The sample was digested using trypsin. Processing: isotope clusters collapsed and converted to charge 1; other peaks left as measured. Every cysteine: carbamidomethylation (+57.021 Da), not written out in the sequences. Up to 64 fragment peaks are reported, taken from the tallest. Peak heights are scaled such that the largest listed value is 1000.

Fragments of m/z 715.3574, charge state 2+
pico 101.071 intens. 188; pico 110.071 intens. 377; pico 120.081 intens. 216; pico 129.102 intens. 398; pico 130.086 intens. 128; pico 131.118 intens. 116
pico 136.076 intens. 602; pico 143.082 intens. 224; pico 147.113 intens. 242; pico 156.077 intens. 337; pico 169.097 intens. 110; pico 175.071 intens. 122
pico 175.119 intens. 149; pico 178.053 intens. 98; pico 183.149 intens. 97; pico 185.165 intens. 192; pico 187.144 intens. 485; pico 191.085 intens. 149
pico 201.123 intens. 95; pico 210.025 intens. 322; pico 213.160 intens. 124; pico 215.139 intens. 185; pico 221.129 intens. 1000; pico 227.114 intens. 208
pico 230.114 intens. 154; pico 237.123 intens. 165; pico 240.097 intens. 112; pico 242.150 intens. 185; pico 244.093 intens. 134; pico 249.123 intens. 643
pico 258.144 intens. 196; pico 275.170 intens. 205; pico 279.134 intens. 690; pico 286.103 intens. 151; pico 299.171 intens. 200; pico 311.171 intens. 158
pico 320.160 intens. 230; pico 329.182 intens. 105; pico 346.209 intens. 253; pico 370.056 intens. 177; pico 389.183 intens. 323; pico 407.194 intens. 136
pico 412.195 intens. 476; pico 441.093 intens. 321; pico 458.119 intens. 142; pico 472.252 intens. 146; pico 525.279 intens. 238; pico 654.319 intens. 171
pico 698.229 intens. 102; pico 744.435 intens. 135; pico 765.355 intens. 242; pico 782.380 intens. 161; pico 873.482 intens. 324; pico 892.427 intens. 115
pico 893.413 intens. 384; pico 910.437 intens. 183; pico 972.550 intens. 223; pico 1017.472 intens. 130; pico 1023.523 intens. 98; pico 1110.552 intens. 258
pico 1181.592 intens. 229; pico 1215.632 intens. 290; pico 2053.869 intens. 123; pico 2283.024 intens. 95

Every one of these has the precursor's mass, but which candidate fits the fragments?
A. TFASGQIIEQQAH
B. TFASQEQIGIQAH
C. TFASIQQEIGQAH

C: TFASIQQEIGQAH. Matched b and y fragment ions: 8 for A, 9 for B and 13 for C.

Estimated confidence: 99%
Fragment ions:
101.071,Imm-Q
110.071,Imm-H
120.081,Imm-F
156.077,y(1)
201.123,int. SI
221.129,a(2)
227.114,y(2)
242.150,int. IQ
249.123,b(2)
299.171,int. IGQ
311.171,int. SIQ-H2O
320.160,b(3)
329.182,int. SIQ
389.183,b(4)-H2O
407.194,b(4)
412.195,y(4)
525.279,y(5)
654.319,y(6)
765.355,y(7)-NH3
782.380,y(7)
892.427,y(8)-H2O
893.413,y(8)-NH3
910.437,y(8)
1023.523,y(9)
1110.552,y(10)
1181.592,y(11)